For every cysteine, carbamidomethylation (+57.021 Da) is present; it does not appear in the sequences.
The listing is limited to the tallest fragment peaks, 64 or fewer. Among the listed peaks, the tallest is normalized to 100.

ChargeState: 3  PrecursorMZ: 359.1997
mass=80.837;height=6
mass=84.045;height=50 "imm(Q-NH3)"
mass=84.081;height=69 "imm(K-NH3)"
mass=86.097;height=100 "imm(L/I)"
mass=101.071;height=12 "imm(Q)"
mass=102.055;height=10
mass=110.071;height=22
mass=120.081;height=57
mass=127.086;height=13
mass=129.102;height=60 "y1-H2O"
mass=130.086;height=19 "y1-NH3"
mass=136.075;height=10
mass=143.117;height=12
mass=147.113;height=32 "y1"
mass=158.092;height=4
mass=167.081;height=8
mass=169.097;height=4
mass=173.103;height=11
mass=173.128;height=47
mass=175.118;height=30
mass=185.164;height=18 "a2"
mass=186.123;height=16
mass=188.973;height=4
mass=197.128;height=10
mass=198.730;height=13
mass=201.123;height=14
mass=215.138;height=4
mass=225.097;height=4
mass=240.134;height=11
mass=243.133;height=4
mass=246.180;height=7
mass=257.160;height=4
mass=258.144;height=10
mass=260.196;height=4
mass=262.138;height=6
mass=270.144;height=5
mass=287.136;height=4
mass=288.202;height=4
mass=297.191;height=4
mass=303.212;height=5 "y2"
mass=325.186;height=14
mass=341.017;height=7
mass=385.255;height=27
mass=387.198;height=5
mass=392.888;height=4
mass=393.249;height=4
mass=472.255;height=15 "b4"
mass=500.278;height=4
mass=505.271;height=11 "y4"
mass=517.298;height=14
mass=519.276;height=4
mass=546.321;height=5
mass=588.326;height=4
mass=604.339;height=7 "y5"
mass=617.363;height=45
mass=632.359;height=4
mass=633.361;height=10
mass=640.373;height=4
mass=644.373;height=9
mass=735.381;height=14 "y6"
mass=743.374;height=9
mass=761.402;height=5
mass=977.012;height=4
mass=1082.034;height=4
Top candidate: VIQMVSDRK, probability 90%
PTMs: none
Calculated mass: 1074.5856 Da
Mass error: -7.7 ppm
Bonds covered: 5 of 8
From protein: Valine--tRNA ligase (A0A3Q0KJL0)
Protein positions: 972-980
Neutral mass: 1074.577 Da
Residues the ladder does not order: V1-Q3, S6-D7

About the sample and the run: Source organism: Schistosoma mansoni. Digest: trypsin. Instrument: Q Exactive HF.